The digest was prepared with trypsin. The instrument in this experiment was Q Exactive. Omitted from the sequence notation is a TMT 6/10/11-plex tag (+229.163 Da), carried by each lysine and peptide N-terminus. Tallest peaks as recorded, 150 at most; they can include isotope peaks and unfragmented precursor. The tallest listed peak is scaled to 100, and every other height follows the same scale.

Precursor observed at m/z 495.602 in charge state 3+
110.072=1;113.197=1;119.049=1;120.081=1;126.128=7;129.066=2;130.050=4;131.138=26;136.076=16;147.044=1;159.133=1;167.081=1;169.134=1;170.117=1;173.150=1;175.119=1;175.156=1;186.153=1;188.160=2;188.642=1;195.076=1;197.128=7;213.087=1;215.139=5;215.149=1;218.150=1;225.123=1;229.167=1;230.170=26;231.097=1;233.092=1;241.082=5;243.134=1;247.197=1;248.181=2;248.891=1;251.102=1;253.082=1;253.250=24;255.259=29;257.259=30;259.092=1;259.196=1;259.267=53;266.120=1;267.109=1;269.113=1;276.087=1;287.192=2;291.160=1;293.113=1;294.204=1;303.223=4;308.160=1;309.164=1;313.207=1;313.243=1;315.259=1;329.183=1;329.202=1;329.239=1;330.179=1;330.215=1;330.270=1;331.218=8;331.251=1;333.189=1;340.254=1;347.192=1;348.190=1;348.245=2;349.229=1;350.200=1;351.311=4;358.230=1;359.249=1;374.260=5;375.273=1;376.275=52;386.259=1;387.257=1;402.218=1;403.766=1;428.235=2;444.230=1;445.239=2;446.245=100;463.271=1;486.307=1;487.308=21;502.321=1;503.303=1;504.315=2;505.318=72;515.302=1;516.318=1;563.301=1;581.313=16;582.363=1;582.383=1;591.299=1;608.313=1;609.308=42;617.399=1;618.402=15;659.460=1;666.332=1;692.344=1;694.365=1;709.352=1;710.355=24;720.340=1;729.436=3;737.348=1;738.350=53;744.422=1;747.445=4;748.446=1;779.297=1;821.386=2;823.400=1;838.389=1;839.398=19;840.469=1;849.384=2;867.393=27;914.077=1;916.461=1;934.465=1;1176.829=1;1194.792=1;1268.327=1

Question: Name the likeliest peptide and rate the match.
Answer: TDYEEIEK (prob. 0.99)

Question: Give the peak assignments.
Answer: y1 at 376.275 | y1++ at 188.642 | y2 at 505.318 | y3 at 618.402 | y4 at 747.445 | b1 at 331.218 | b2 at 446.245 | b3 at 609.308 | b4 at 738.350 | b5 at 867.393 | y1-NH3 at 359.249 | y2-H2O at 487.308 | y4-H2O at 729.436 | b2-H2O at 428.235 | b3-H2O at 591.299 | b4-H2O at 720.340 | b5-H2O at 849.384 | a1 at 303.223 | a3 at 581.313 | a4 at 710.355 | a5 at 839.398 | int. EI-CO at 215.139 | int. EI-H2O at 225.123 | int. EE-CO at 231.097 | int. EE-H2O at 241.082 | int. EI at 243.134 | int. EE at 259.092 | int. YE at 293.113 | immonium Y at 136.076 | whole tag at 230.170 | reporter at 126.128 | reporter at 131.138 | y4 isotope at 748.446

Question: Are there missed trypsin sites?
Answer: It has none.

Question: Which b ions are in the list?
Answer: b1, b2, b3, b4 and b5.

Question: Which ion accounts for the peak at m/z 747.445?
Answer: The ion at m/z 747.445 is y4, corresponding to the last 4 residues (EIEK), charge 1+.